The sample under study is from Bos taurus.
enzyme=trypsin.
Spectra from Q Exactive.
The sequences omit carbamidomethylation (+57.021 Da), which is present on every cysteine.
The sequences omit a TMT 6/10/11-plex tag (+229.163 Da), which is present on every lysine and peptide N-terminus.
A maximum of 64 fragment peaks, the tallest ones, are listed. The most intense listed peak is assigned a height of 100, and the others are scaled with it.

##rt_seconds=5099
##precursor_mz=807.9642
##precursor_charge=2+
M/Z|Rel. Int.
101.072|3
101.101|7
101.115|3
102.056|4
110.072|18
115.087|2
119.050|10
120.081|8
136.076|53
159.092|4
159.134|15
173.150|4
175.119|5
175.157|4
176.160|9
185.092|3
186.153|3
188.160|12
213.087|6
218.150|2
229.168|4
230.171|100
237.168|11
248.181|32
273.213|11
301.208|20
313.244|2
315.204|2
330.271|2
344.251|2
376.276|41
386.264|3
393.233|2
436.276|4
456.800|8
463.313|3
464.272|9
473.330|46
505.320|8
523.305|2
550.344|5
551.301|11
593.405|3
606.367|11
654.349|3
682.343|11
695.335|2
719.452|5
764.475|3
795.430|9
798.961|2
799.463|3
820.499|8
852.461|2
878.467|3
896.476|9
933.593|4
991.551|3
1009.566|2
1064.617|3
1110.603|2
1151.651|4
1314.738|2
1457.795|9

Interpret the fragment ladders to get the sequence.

The precursor m/z of 807.9642 at charge 2+ translates to a neutral mass of 1613.914 Da.

y ions in order from the C-terminus, measured from water plus a proton (19.018):
y1 376.276: +357.258 = K(+229.16)
y2 505.320: +129.044 = E
y3 606.367: +101.047 = T
y4 719.452: +113.085 = L/I
y5 820.499: +101.047 = T
y6 933.593: +113.094 = L/I
y7 1064.617: +131.024 = M
y8 1151.651: +87.034 = S
Interval from the last y ion to the full peptide (MH+): 463.27 = a gap that may be A + Y, or F + S, or H + P, after taking off the terminal +229.16 (this step gives no order)

b series, reading in from the N-terminus, initial value a proton (1.007):
b1 301.208: +300.201 = A with the terminal +229.16
b2 464.272: +163.064 = Y
b3 551.301: +87.029 = S
b4 682.343: +131.042 = M
b5 795.430: +113.087 = L/I
b6 896.476: +101.046 = T
b7 1009.566: +113.090 = L/I
b8 1110.603: +101.037 = T
How far from the last b ion to MH+ minus water? 486.31 = a gap that may be E + K(+229.16) (this step gives no order)

The match is the peptide AYSMLTITEK. Its calculated mass is 1613.910 Da. The ladders do not distinguish L from I.

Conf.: 99%
Peak labels:
230.171 → intact tag
136.076 → immonium Y
376.276 → y1
301.208 → b1
273.213 → a1
606.367 → y3
682.343 → b4
551.301 → b3
464.272 → b2
795.430 → b5
896.476 → b6
505.320 → y2
820.499 → y5
719.452 → y4
933.593 → y6
102.056 → immonium E
436.276 → a2
1151.651 → y8
654.349 → a4
878.467 → b6-H2O
799.463 → prec-H2O++ iso1
991.551 → b7-H2O
1064.617 → y7
1009.566 → b7
523.305 → a3
798.961 → prec-H2O++
1110.603 → b8